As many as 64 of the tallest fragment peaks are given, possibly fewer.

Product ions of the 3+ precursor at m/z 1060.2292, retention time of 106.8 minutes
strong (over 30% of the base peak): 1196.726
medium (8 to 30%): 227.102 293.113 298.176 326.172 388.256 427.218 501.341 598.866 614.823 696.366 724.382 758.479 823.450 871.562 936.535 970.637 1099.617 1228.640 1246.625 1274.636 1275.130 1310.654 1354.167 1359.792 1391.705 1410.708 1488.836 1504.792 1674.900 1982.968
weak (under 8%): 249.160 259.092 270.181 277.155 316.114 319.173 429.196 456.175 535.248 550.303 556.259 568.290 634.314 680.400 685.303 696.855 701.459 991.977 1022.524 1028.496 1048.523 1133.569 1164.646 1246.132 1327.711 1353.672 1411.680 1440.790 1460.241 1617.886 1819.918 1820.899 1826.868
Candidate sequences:
#1 LM(ox)GHLGVVLYEYLGEEYPEVLGSILGALK: secure
Elemental formula: C148H232N32O43S
Calculated monoisotopic mass: 3177.6672 Da
Mass error: -0.4 ppm
Bonds covered: 19 of 28
Protein: Splicing factor 3B subunit 1 (SF3B1, O75533)
Location: 970-998
Order not fixed by the main ion series: L1-L5, G6-V7, P18-E19, S23-I24, G26-A27, L28-K29
What each peak is: 388.26 [y4+], 501.34 [y5+], 701.46 [y7+], 758.48 [y8+], 871.56 [y9+], 970.64 [y10+], 1196.73 [y12+], 598.87 [y12++], 1359.79 [y13+], 680.40 [y13++], 1488.84 [y14+], 1617.89 [y15+], 1674.90 [y16+], 568.29 [b5+], 724.38 [b7+], 823.45 [b8+], 936.54 [b9+], 550.30 [b10++], 1228.64 [b11+], 614.82 [b11++], 1391.71 [b12+], 1504.79 [b13+], 1982.97 [b17+], 991.98 [b17++], 1460.24 [b27++], 1164.65 [b11-CH4SO+], 1327.71 [b12-CH4SO+], 1440.79 [b13-CH4SO+], 227.10 [internal PE], 249.16 [internal LY-CO], 259.09 [internal EE], 270.18 [internal LGV], 277.16 [internal LY], 293.11 [internal YE], 316.11 [internal GEE], 326.17 [internal PEV], 429.20 [internal LGEE], 456.18 [internal YEY]

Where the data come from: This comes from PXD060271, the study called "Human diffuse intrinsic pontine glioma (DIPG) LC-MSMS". The sample originates from Homo sapiens. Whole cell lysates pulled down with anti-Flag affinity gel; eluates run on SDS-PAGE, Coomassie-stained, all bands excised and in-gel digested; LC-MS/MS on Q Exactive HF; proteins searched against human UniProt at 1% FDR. Peptides were generated by digestion with trypsin. These are HCD spectra acquired on Q Exactive HF.